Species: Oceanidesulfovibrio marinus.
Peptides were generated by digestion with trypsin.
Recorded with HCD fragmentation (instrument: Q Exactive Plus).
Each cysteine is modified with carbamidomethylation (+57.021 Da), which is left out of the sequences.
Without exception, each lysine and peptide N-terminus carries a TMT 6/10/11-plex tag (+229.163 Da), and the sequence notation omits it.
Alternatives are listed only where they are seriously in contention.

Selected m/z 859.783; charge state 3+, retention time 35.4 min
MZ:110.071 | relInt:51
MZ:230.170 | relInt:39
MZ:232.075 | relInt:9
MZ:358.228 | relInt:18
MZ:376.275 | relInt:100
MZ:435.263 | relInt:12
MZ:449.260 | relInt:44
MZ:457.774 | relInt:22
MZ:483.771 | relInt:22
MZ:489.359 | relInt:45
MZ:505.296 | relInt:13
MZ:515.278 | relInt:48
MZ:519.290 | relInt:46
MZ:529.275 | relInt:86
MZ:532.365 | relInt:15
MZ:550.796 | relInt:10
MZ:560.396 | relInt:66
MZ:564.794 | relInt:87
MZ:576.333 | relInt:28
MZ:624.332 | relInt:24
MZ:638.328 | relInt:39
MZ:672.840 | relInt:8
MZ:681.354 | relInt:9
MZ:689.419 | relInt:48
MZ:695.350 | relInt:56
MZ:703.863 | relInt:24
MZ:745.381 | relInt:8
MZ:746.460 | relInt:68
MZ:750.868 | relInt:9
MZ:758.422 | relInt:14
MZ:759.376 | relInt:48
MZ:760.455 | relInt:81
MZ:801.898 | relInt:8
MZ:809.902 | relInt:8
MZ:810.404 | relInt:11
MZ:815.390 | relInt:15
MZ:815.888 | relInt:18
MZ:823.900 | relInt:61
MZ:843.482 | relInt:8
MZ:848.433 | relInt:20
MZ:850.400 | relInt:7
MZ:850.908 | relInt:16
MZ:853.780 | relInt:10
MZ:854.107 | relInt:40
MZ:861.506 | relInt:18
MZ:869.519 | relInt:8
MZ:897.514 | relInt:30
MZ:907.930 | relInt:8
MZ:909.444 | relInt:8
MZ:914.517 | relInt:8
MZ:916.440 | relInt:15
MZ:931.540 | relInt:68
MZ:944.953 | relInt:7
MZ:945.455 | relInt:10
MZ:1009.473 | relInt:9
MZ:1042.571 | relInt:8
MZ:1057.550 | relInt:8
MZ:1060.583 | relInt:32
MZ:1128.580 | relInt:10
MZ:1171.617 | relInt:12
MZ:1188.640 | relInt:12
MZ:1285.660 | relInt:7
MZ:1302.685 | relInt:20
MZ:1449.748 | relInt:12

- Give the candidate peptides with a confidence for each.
  QFAIAHCAFNQEANGEALK (0.99)

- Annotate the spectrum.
  110.07 immonium H; 230.17 intact tag; 232.08 int CA; 358.23 b1; 376.28 y1; 449.26 b6++; 489.36 y2; 505.30 b2; 529.28 b7++; 560.40 y3; 564.79 b8++; 576.33 b3; 638.33 b9++; 689.42 b4; 695.35 b10++; 746.46 y5; 750.87 b11-NH3++; 759.38 b11++; 760.46 b5; 815.39 b12-NH3++; 815.89 b12-NH3++ M+1; 823.90 b12++; 843.48 y6-NH3; 850.91 b13-NH3++; 853.78 parent-H2O+++; 854.11 parent-NH3+++; 869.52 a6; 897.51 b6; 907.93 b14-NH3++; 909.44 y14++; 914.52 y7-NH3; 916.44 b14++; 931.54 y7; 944.95 b15++; 945.46 b15++ M+1; 1009.47 b16++; 1042.57 y8-H2O; 1057.55 b7; 1060.58 y8; 1128.58 b8; 1171.62 y9-NH3; 1188.64 y9; 1285.66 y10-NH3; 1302.69 y10; 1449.75 y11

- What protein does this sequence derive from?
  C4-dicarboxylate ABC transporter substrate-binding protein (DQK91_02430, A0A6P1ZLW4), residues 265 to 283.

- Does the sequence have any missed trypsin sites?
  Zero missed sites.